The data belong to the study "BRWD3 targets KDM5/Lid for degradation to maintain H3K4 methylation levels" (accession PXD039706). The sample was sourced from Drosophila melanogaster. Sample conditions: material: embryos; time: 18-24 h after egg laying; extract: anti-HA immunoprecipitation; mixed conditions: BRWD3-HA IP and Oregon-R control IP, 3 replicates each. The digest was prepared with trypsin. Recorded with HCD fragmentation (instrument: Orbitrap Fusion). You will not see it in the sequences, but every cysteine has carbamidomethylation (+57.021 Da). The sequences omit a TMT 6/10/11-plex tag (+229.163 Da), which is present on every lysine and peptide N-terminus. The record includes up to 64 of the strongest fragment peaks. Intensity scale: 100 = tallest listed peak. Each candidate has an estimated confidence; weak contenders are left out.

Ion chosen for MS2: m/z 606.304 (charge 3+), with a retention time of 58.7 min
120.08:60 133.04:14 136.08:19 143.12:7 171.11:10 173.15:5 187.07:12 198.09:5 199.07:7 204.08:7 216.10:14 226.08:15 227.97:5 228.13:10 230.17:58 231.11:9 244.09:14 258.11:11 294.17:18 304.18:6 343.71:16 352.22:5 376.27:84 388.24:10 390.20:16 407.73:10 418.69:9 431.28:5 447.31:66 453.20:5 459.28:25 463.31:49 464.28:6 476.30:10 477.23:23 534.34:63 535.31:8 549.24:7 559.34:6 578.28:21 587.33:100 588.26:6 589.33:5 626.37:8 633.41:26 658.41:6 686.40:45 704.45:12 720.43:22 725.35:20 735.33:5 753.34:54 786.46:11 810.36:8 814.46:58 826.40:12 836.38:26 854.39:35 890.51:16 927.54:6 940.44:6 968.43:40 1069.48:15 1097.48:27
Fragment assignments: 376.27 y1+ | 447.31 y2+ | 304.18 y3++ | 720.43 y4+ | 390.20 b1+ | 477.23 b2+ | 753.34 b4+ | 854.39 b5+ | 968.43 b6+ | 1097.48 b7+ | 589.33 y3-H2O+ | 588.26 b3-H2O+ | 735.33 b4-H2O+ | 836.38 b5-H2O+ | 578.28 a3+ | 725.35 a4+ | 826.40 a5+ | 940.44 a6+ | 1069.48 a7+ | 120.08 immonium F | 133.04 immonium C(cam) | 230.17 intact tag
Proposed peptide: CSEFTNEICAK
Posterior probability: 0.99
Calculated monoisotopic mass: 1815.8901 Da; Intensity explained: 47%; Bonds covered: 9 of 10; Protein match: Probable isocitrate dehydrogenase [NAD] subunit alpha, mitochondrial (Idh3a, Q9VWH4); Protein positions: 366-376; Taxon: Drosophila melanogaster; Neutral mass: 1815.890 Da; Residues whose order the peaks leave open: E3-F4